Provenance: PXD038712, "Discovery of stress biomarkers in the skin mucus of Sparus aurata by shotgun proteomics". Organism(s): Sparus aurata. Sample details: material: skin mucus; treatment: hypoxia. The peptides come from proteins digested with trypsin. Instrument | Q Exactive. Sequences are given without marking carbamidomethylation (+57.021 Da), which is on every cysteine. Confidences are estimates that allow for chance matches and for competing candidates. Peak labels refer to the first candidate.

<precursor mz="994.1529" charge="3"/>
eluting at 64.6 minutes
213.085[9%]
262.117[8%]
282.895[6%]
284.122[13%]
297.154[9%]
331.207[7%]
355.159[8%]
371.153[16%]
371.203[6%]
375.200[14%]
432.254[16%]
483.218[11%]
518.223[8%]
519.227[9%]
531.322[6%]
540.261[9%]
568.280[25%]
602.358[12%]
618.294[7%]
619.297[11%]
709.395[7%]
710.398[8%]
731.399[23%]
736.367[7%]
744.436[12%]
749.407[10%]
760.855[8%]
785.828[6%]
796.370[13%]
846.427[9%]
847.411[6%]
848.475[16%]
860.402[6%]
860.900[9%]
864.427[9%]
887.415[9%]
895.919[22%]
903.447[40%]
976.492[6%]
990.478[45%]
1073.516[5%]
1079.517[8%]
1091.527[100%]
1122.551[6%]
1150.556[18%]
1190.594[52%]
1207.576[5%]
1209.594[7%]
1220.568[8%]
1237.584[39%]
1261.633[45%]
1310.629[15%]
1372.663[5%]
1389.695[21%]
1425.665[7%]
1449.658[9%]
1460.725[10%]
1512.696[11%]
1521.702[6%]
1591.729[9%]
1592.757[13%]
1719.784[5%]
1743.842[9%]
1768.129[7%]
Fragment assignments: 331.207 (y3 +GVR); 432.254 (y4 +T); 531.322 (y5 +V); 602.358 (y6 +A); 731.399 (y7 +E); 846.427 (y8 +D); 903.447 (y9 +G); 990.478 (y10 +S); 1091.527 (y11 +T); 1190.594 (y12 +V); 1261.633 (y13 +A); 1389.695 (y14 +Q); 1460.725 (y15 +A); 1743.842 (y18 +PDA); 568.280 (b5); 736.367 (b7 +PA); 864.427 (b8 +Q); 1079.517 (b11 +SGA); 540.261 (b11²⁺); 1150.556 (b12 +A); 1237.584 (b13 +S); 619.297 (b13²⁺); 1449.658 (b15 +PD); 760.855 (b16²⁺ +A); 1591.729 (b17 +A); 796.370 (b17²⁺); 1719.784 (b18 +Q); 860.402 (b18²⁺); 895.919 (b19²⁺ +A); 1073.516 (y11-H2O); 1372.663 (y14-NH3); 1220.568 (b13-NH3); 1209.594 (a13); 213.085 (PD internal); 284.122 (PDA internal); 297.154 (PAQ internal); 355.159 (QPE internal); 371.153 (ASPD internal); 483.218 (PDAAQ internal); 860.900 (b18²⁺ iso1)
Potential peptides:
1. GRQPEPAQSGAASPDAAQAVTSGDEAVTGVR - 0.99
Elemental formula: C121H198N40O48; Theoretical neutral mass: 2979.4282 Da; Precursor error: +2.9 ppm; Matched intensity: 77%; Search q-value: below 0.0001; Organism: Sparus aurata